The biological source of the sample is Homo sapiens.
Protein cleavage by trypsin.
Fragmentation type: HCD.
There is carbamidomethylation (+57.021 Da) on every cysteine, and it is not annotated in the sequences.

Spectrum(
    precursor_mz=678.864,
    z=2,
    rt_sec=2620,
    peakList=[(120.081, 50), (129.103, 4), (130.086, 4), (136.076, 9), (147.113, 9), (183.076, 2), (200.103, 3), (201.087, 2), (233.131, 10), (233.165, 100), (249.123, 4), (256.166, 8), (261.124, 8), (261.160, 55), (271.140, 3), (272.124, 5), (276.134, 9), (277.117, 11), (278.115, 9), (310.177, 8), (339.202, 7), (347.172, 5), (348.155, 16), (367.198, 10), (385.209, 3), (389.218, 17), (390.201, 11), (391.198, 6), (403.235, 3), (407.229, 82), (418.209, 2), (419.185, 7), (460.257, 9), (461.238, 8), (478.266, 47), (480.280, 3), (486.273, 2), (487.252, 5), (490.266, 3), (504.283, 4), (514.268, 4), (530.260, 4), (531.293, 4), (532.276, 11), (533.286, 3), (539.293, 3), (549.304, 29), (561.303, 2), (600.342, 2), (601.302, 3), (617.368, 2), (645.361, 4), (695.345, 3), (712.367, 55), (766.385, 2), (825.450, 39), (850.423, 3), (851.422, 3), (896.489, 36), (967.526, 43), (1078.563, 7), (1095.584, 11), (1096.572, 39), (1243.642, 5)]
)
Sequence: IFQ[Deamidated]AALYAAPYK
Chance of being right: 0.99
PTMs: deamidation on Q3 | Calculated monoisotopic mass: 1355.7125 Da | Matched intensity: 86% | From protein: Glycolipid transfer protein (GLTP, Q9NZD2) | Organism: Homo sapiens | Order not fixed by the main ion series: none
Interpreted peaks: y1 +K (147.113), y2 +Y (310.177), y3 +P (407.229), y4 +A (478.266), y5 +A (549.304), y6 +Y (712.367), y7 +L (825.450), y8 +A (896.489), y9 +A (967.526), y10 +Q[Deamidated] (1096.572), y11 +F (1243.642), b2 +IF (261.160), b3 +Q[Deamidated] (390.201), b4 +A (461.238), b5 +A (532.276), b6 +L (645.361), y1-H2O (129.103), y1-NH3 (130.086), y3-H2O (389.218), y4-H2O (460.257), y6-NH3 (695.345), b5-H2O (514.268), a2 (233.165), a5 (504.283), a6 (617.368), internal-Q[Deamidated]A (201.087), internal-PY-CO (233.131), internal-FQ[Deamidated]-CO (249.123), internal-AAL (256.166), internal-PY (261.124), internal-Q[Deamidated]AA (272.124), internal-FQ[Deamidated] (277.117), internal-FQ[Deamidated]A (348.155), internal-Q[Deamidated]AAL (385.209), immonium F (120.081), immonium Y (136.076)